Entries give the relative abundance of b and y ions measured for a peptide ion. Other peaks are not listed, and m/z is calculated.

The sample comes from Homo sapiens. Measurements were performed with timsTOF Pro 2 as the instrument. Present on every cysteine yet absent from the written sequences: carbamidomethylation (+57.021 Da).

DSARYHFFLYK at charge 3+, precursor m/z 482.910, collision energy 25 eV
m_z = 310.176 y = 65 label = y2
m_z = 439.201 y = 58 label = b7++
m_z = 512.735 y = 65 label = b8++
m_z = 569.277 y = 100 label = b9++
m_z = 570.329 y = 44 label = y4
m_z = 650.809 y = 59 label = b10++
m_z = 717.397 y = 44 label = y5
m_z = 730.327 y = 18 label = b6
m_z = 877.395 y = 26 label = b7
m_z = 1137.548 y = 48 label = b9

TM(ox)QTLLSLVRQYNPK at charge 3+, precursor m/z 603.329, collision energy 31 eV
m_z = 377.149 y = 61 label = b3
m_z = 509.296 y = 45 label = y8++
m_z = 552.812 y = 55 label = y9++
m_z = 591.281 y = 60 label = b5
m_z = 665.896 y = 68 label = y11++
m_z = 716.420 y = 71 label = y12++
m_z = 780.449 y = 100 label = y13++
m_z = 853.967 y = 78 label = y14++
m_z = 904.500 y = 63 label = y7
m_z = 1104.616 y = 29 label = y9

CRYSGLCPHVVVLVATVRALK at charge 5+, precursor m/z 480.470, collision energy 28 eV
m_z = 312.632 y = 49 label = b5++
m_z = 369.174 y = 24 label = b6++
m_z = 379.748 y = 64 label = y7++
m_z = 480.202 y = 37 label = b3
m_z = 487.335 y = 20 label = y4
m_z = 566.245 y = 56 label = b9++
m_z = 567.234 y = 27 label = b4
m_z = 586.404 y = 28 label = y5
m_z = 615.779 y = 58 label = b10++
m_z = 624.256 y = 31 label = b5
m_z = 634.427 y = 49 label = y12++
m_z = 665.313 y = 48 label = b11++
m_z = 687.451 y = 24 label = y6
m_z = 714.847 y = 53 label = b12++
m_z = 737.340 y = 7 label = b6
m_z = 758.488 y = 100 label = y7
m_z = 857.557 y = 25 label = y8
m_z = 897.371 y = 34 label = b7
m_z = 970.641 y = 28 label = y9
m_z = 1069.709 y = 27 label = y10
m_z = 1267.846 y = 23 label = y12

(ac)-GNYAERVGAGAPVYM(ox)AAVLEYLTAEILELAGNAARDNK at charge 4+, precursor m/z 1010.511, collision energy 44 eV
m_z = 261.156 y = 100 label = y2
m_z = 376.183 y = 70 label = y3
m_z = 394.704 y = 92 label = y7++
m_z = 423.215 y = 36 label = y8++
m_z = 458.733 y = 7 label = y9++
m_z = 515.275 y = 50 label = y10++
m_z = 532.284 y = 52 label = y4
m_z = 579.797 y = 51 label = y11++
m_z = 603.321 y = 32 label = y5
m_z = 636.339 y = 28 label = y12++
m_z = 674.358 y = 44 label = y6
m_z = 692.881 y = 46 label = y13++
m_z = 724.352 y = 51 label = b14++
m_z = 757.402 y = 28 label = y14++
m_z = 788.401 y = 57 label = y7
m_z = 792.921 y = 43 label = y15++
m_z = 843.444 y = 65 label = y16++
m_z = 845.422 y = 62 label = y8
m_z = 899.987 y = 25 label = y17++
m_z = 916.460 y = 86 label = y9
m_z = 981.518 y = 35 label = y18++
m_z = 1029.544 y = 51 label = y10
m_z = 1046.039 y = 39 label = y19++
m_z = 1102.582 y = 35 label = y20++
m_z = 1152.116 y = 47 label = y21++
m_z = 1158.586 y = 46 label = y11
m_z = 1187.634 y = 100 label = y22++
m_z = 1223.153 y = 36 label = y23++
m_z = 1263.620 y = 93 label = b24++
m_z = 1271.670 y = 41 label = y12
m_z = 1513.797 y = 12 label = y14

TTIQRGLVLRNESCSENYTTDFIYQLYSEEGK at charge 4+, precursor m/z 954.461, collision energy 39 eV
m_z = 333.177 y = 65 label = y3
m_z = 462.219 y = 28 label = y4
m_z = 477.232 y = 8 label = y8++
m_z = 549.251 y = 90 label = y5
m_z = 558.764 y = 45 label = y9++
m_z = 615.306 y = 87 label = y10++
m_z = 688.840 y = 65 label = y11++
m_z = 712.315 y = 97 label = y6
m_z = 734.915 y = 59 label = b13++
m_z = 770.452 y = 48 label = b7
m_z = 814.930 y = 44 label = b14++
m_z = 825.399 y = 48 label = y7
m_z = 847.401 y = 19 label = y14++
m_z = 858.447 y = 90 label = b15++
m_z = 922.968 y = 60 label = b16++
m_z = 928.933 y = 57 label = y15++
m_z = 953.457 y = 67 label = y8
m_z = 979.989 y = 100 label = b17++
m_z = 1061.521 y = 61 label = b18++
m_z = 1112.045 y = 79 label = b19++
m_z = 1116.521 y = 82 label = y9
m_z = 1162.569 y = 41 label = b20++
m_z = 1220.082 y = 74 label = b21++
m_z = 1229.605 y = 42 label = y10
m_z = 1293.616 y = 67 label = b22++
m_z = 1350.158 y = 44 label = b23++
m_z = 1431.690 y = 28 label = b24++
m_z = 1491.700 y = 58 label = y12
m_z = 1495.719 y = 33 label = b25++
m_z = 1592.748 y = 34 label = y13
m_z = 1633.793 y = 33 label = b27++
m_z = 1677.309 y = 53 label = b28++
m_z = 1693.796 y = 38 label = y14

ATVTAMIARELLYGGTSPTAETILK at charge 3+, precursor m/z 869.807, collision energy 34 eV
m_z = 373.208 y = 42 label = b4
m_z = 373.281 y = 36 label = y3
m_z = 436.758 y = 63 label = y8++
m_z = 444.245 y = 9 label = b5
m_z = 458.258 y = 12 label = b9++
m_z = 474.329 y = 32 label = y4
m_z = 480.274 y = 54 label = y9++
m_z = 522.779 y = 100 label = b10++
m_z = 559.309 y = 72 label = y11++
m_z = 575.286 y = 51 label = b6
m_z = 579.321 y = 93 label = b11++
m_z = 587.819 y = 48 label = y12++
m_z = 603.371 y = 38 label = y5
m_z = 635.863 y = 55 label = b12++
m_z = 669.351 y = 51 label = y13++
m_z = 688.370 y = 33 label = b7
m_z = 717.395 y = 50 label = b13++
m_z = 725.893 y = 55 label = y14++
m_z = 745.905 y = 49 label = b14++
m_z = 759.407 y = 35 label = b8
m_z = 774.416 y = 43 label = b15++
m_z = 824.940 y = 54 label = b16++
m_z = 846.956 y = 46 label = y16++
m_z = 868.456 y = 42 label = b17++
m_z = 872.509 y = 82 label = y8
m_z = 915.508 y = 37 label = b9
m_z = 925.007 y = 17 label = y17++
m_z = 959.541 y = 44 label = y9
m_z = 960.525 y = 30 label = y18++
m_z = 1003.025 y = 41 label = b20++
m_z = 1017.068 y = 23 label = y19++
m_z = 1044.551 y = 22 label = b10
m_z = 1060.589 y = 22 label = y10
m_z = 1082.588 y = 47 label = y20++
m_z = 1117.610 y = 35 label = y11
m_z = 1118.106 y = 41 label = y21++
m_z = 1157.635 y = 18 label = b11
m_z = 1168.630 y = 40 label = y22++
m_z = 1174.612 y = 31 label = b23++
m_z = 1174.631 y = 67 label = y12
m_z = 1231.154 y = 4 label = b24++
m_z = 1270.719 y = 14 label = b12
m_z = 1337.695 y = 14 label = y13
m_z = 1433.782 y = 38 label = b13

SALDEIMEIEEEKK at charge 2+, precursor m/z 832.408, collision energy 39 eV
m_z = 275.208 y = 31 label = y2
m_z = 387.187 y = 30 label = b4
m_z = 404.250 y = 32 label = y3
m_z = 516.230 y = 59 label = b5
m_z = 533.293 y = 29 label = y4
m_z = 629.314 y = 62 label = b6
m_z = 662.336 y = 100 label = y5
m_z = 760.355 y = 27 label = b7
m_z = 775.420 y = 27 label = y6
m_z = 889.397 y = 23 label = b8
m_z = 904.462 y = 25 label = y7
m_z = 1035.503 y = 62 label = y8
m_z = 1148.587 y = 69 label = y9
m_z = 1277.629 y = 29 label = y10
m_z = 1392.656 y = 38 label = y11

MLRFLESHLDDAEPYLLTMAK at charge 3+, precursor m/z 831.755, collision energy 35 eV
m_z = 349.190 y = 99 label = y3
m_z = 395.718 y = 6 label = b6++
m_z = 450.238 y = 77 label = y4
m_z = 507.763 y = 86 label = b8++
m_z = 563.322 y = 66 label = y5
m_z = 564.305 y = 81 label = b9++
m_z = 621.819 y = 85 label = b10++
m_z = 679.332 y = 100 label = b11++
m_z = 714.851 y = 84 label = b12++
m_z = 779.372 y = 55 label = b13++
m_z = 790.428 y = 39 label = b6
m_z = 808.903 y = 65 label = y14++
m_z = 852.419 y = 66 label = y15++
m_z = 877.460 y = 84 label = b7
m_z = 909.430 y = 46 label = b15++
m_z = 936.522 y = 43 label = y8
m_z = 965.972 y = 55 label = b16++
m_z = 1014.519 y = 51 label = b8
m_z = 1065.565 y = 31 label = y9
m_z = 1073.038 y = 16 label = b18++
m_z = 1136.602 y = 56 label = y10
m_z = 1138.558 y = 61 label = b19++
m_z = 1251.629 y = 36 label = y11
m_z = 1366.656 y = 35 label = y12
m_z = 1479.740 y = 15 label = y13